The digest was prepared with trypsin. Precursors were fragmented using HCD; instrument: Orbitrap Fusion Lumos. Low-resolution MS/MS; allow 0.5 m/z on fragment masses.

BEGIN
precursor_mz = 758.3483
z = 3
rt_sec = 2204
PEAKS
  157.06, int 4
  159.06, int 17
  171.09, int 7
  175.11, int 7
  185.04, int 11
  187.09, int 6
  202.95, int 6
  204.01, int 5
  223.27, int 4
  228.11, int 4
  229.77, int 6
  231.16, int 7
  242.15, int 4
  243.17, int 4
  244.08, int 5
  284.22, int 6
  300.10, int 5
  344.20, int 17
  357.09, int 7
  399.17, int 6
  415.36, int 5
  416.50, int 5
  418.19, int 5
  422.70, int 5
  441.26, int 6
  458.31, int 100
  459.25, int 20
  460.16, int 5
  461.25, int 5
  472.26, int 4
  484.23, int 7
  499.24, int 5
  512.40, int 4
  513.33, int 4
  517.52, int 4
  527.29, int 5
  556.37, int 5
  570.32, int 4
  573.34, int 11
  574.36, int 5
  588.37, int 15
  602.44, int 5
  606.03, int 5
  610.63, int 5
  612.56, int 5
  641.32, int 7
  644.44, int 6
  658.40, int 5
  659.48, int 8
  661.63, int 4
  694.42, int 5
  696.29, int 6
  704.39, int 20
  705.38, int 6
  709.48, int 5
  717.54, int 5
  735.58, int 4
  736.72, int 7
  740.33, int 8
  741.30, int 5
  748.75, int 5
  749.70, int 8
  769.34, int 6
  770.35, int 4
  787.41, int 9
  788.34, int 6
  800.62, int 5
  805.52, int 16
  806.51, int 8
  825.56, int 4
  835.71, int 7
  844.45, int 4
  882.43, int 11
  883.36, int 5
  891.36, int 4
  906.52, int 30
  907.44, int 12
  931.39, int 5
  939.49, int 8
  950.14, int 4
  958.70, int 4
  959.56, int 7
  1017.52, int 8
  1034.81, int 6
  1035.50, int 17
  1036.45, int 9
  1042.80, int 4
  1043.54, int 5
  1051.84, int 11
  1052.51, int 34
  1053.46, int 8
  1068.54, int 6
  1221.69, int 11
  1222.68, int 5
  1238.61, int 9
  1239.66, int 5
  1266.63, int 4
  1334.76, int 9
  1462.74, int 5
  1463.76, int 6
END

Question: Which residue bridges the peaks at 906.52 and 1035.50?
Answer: For a gap of 128.98, the match is glutamate (E), with residue mass 129.04.

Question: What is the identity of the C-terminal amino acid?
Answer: The residue is arginine (R).

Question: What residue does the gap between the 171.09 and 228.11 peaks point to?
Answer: Spacing 57.02 -> glycine (G), residue mass 57.02.

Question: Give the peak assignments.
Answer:
y(1)	175.11
y(4)	458.31
y(5)	573.34
y(6)	704.39
y(7)	805.52
y(8)	906.52
y(9)	1035.50
y(10)	1221.69
y(11)	1334.76
y(12)	1462.74
y(13)++	800.62
y(18)++	1051.84
b(2)	171.09
b(3)	228.11
b(9)	939.49
b(11)	1238.61
y(3)-NH3	344.20
y(4)-NH3	441.26
y(5)-NH3	556.37
y(7)-H2O	787.41
y(9)-H2O	1017.52
Imm-W	159.06
y(4) isotope	459.25
y(5) isotope	574.36
y(6) isotope	705.38
y(7)-H2O isotope	788.34
y(7) isotope	806.51
y(8) isotope	907.44
y(9) isotope	1036.45
y(10) isotope	1222.68
b(11) isotope	1239.66

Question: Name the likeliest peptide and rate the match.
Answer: GLGEMDAHQLWETTMDPSVR (confident, 99%)